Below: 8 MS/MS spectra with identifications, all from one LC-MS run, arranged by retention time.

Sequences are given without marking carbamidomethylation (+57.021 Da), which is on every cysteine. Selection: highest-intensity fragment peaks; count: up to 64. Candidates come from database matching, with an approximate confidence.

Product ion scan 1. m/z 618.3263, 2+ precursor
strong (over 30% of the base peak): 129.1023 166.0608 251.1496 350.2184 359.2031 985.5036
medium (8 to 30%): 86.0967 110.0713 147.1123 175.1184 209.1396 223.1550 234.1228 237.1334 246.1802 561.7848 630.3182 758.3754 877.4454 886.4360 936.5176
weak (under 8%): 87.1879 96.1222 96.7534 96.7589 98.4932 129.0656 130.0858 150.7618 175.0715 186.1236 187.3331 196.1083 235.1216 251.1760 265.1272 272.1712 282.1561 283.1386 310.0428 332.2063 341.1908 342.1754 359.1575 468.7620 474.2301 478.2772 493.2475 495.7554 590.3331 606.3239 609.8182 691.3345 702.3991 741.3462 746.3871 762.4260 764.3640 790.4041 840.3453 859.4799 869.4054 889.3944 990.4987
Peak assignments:
175.1184,y1
359.2031,y3
474.2301,y4
630.3182,y6
758.3754,y7
886.4360,y8
985.5036,y9
561.7848,y10^2+
251.1496,b2
350.2184,b3
478.2772,b4
762.4260,b7
877.4454,b8
341.1908,y3-H2O
342.1754,y3-NH3
741.3462,y7-NH3
869.4054,y8-NH3
332.2063,b3-H2O
223.1550,a2
609.8182,parent-NH3^2+
209.1396,int. HV-CO
237.1334,int. HV
493.2475,int. HVQQ
86.0967,immonium L/I
110.0713,immonium H
Candidates: {"IHVQQGVDPSR": "99%"}
Precursor error: -3.1 ppm; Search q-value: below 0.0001; Precursor neutral mass: 1234.638 Da

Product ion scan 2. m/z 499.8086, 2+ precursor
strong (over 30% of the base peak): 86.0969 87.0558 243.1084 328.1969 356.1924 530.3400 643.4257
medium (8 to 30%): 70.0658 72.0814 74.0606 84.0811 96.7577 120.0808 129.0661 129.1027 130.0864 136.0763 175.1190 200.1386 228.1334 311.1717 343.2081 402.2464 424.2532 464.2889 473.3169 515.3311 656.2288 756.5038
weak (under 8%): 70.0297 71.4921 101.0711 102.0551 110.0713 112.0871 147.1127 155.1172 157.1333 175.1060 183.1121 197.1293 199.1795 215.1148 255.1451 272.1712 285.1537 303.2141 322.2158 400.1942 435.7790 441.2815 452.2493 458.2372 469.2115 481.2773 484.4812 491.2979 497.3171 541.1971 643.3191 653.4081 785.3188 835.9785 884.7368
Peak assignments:
147.1127,y1
303.2141,y2
473.3169,y4
530.3400,y5
643.4257,y6
322.2158,y6^2+
756.5038,y7
435.7790,y8^2+
464.2889,y9^2+
129.0661,b2
243.1084,b3
356.1924,b4
129.1027,y1-H2O
130.0864,y1-NH3
452.2493,b5-NH3
101.0711,a2
215.1148,a3
328.1969,a4
491.2979,parent-NH3^2+
200.1386,int. NI-CO
228.1334,int. NI
285.1537,int. GNI
84.0811,immonium K-NH3
86.0969,immonium L/I
87.0558,immonium N
112.0871,immonium R-NH3
Candidates: {"AGNIIGGIRK": "99%"}
Precursor error: -0.6 ppm; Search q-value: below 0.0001; Precursor neutral mass: 997.603 Da

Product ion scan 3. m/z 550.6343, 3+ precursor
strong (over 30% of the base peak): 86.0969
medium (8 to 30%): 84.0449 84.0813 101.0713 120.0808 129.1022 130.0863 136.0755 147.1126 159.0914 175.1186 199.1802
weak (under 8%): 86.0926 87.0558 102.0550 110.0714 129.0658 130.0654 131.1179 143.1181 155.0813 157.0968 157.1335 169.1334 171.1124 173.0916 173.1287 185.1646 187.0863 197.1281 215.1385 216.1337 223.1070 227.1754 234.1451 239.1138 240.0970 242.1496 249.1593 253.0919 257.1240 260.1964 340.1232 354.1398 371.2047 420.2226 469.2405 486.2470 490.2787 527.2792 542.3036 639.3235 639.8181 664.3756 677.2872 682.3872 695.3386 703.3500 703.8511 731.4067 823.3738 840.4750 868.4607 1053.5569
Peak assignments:
147.1126,y1
260.1964,y2
1053.5569,y9
527.2792,y9^2+
227.1754,b2
129.1022,y1-H2O
130.0863,y1-NH3
639.3235,y11-H2O^2+
639.8181,y11-NH3^2+
703.3500,y12-H2O^2+
703.8511,y12-NH3^2+
199.1802,a2
239.1138,int. HT
242.1496,int. LQ
257.1240,int. QQ
354.1398,int. SEH
84.0449,immonium E-H2O
84.0813,immonium K-NH3
86.0969,immonium L/I
87.0558,immonium N
101.0713,immonium Q
102.0550,immonium E
110.0714,immonium H
Candidates: {"LLQQNPSEHTEIIK": "90%"}
Precursor error: +1.6 ppm; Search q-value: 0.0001; Precursor neutral mass: 1648.881 Da
Probable second peptide in the scan: VRDPLTWSK/2 at m/z 551.30, with y2 234.1451, b3 371.2047, y3 420.2226, b6 682.3872, y6 731.4067, b7 868.4607

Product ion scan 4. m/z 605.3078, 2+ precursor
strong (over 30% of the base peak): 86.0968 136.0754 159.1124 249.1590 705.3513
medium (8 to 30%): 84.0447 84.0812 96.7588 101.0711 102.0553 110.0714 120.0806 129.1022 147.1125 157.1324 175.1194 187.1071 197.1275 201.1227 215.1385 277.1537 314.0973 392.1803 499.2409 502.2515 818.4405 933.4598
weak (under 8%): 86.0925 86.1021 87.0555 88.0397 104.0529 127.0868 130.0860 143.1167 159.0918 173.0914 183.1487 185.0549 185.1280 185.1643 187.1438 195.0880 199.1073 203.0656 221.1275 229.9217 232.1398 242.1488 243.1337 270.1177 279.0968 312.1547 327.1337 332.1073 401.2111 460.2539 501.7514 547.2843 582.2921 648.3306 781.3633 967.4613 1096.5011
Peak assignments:
175.1194,y1
232.1398,y2
460.2539,y4
547.2843,y5
648.3306,y6
705.3513,y7
818.4405,y8
933.4598,y9
277.1537,b2
392.1803,b3
401.2111,y8-NH3^2+
249.1590,a2
159.1124,int. SV-CO
187.1071,int. SV
279.0968,int. YD
84.0447,immonium E-H2O
86.0968,immonium L/I
88.0397,immonium D
102.0553,immonium E
136.0754,immonium Y
Candidates: {"LYDIGTSVEGR": "99%"}
Precursor error: -2.2 ppm; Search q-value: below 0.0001; Precursor neutral mass: 1208.601 Da

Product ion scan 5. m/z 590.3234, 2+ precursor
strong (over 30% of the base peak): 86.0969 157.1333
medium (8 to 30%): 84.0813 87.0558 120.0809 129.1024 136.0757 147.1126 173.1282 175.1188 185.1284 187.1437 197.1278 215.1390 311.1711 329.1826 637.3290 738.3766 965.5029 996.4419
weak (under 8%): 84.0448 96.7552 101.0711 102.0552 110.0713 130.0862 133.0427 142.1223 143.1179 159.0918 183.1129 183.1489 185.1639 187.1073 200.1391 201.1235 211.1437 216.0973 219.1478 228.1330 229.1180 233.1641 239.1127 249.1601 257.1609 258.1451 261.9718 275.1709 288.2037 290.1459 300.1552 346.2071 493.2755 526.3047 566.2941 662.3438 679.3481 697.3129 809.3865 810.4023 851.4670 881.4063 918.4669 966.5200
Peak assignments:
175.1188,y1
290.1459,y2
566.2941,y4
637.3290,y5
738.3766,y6
851.4670,y7
965.5029,y8
215.1390,b2
329.1826,b3
197.1278,b2-H2O
311.1711,b3-H2O
187.1437,a2
200.1391,int. NL-CO
201.1235,int. ID-CO
216.0973,int. TN
228.1330,int. NL
229.1180,int. ID
86.0969,immonium L/I
87.0558,immonium N
136.0757,immonium Y
Candidates: {"LTNLTAYIDR": "99%"}
Precursor error: +2.3 ppm; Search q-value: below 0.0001; Precursor neutral mass: 1178.632 Da
Probable second peptide in the scan: ALDSDWFAQK/2 at m/z 590.79, with y1 147.1126, b2 185.1284, y2 275.1709, b3 300.1552, y3 346.2071, y4 493.2755, y8 996.4419

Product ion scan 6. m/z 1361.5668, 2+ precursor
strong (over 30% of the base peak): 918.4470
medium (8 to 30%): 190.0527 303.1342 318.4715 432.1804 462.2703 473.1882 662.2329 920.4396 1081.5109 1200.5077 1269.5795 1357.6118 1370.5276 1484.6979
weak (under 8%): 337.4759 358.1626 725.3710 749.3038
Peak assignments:
462.2703,y4
918.4470,y8
1081.5109,y9
1269.5795,y11
1484.6979,y14
190.0527,b1
303.1342,b2
432.1804,b3
662.2329,b5
358.1626,int. LED
473.1882,int. LEDD
Candidates: {"[+42.0106]-M[+15.9949]LEDDFEGGDAGASSTYPAQCSSLR": "90%"}
Precursor error: +0.7 ppm; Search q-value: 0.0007; Precursor neutral mass: 2721.119 Da

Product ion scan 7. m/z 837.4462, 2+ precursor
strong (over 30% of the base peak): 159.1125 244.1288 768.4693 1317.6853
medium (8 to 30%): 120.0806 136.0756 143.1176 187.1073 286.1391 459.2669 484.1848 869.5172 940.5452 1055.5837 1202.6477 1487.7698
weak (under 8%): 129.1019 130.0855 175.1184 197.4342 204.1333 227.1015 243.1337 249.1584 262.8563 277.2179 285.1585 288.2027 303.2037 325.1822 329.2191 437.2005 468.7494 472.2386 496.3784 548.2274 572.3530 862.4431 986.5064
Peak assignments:
175.1184,y1
288.2027,y2
459.2669,y4
572.3530,y5
768.4693,y7
869.5172,y8
940.5452,y9
1055.5837,y10
1202.6477,y11
1317.6853,y12
1487.7698,y14
187.1073,b2
244.1288,b3
472.2386,b5
159.1125,a2
286.1391,int. GLD
120.0806,immonium F
Candidates: {"SVGLDFDATPVLGNIR": "99%"}
Precursor error: -0.4 ppm; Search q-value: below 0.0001; Precursor neutral mass: 1672.878 Da

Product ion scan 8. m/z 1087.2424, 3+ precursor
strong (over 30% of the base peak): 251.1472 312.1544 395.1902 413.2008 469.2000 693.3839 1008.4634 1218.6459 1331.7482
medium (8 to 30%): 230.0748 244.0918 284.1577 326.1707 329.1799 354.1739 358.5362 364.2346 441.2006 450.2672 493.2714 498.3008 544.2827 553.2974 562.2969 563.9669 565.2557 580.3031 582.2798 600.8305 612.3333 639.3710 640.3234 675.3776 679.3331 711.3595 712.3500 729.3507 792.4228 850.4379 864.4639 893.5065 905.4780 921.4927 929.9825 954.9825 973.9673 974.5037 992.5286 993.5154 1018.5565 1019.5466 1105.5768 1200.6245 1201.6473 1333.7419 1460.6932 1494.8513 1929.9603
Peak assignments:
1008.4634,y10
251.1472,b2
364.2346,b3
493.2714,b4
580.3031,b5
693.3839,b6
905.4780,b8
1018.5565,b9
1105.5768,b10
553.2974,b10^2+
1218.6459,b11
1331.7482,b12
562.2969,b5-H2O
675.3776,b6-H2O
544.2827,b10-H2O^2+
600.8305,b11-H2O^2+
1201.6473,b24-H2O^2+
312.1544,int. PDV
326.1707,int. LPD
329.1799,int. TGGL
354.1739,int. PAAN
413.2008,int. SLPD
450.2672,int. PLPAA
469.2000,int. PAAND
639.3710,int. PDLSLL
Candidates: {"IHIESLPDLSLLPDVTGGLAPLPAANDLFSSS": "90%"}
Precursor error: +0.9 ppm; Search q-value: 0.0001; Precursor neutral mass: 3258.705 Da

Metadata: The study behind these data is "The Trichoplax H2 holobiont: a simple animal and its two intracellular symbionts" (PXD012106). The biological source of the sample is Trichoplax sp. H2. The sample: material: whole animals. Peptides were generated by digestion with trypsin. MS2 spectra: HCD, acquired on Q Exactive.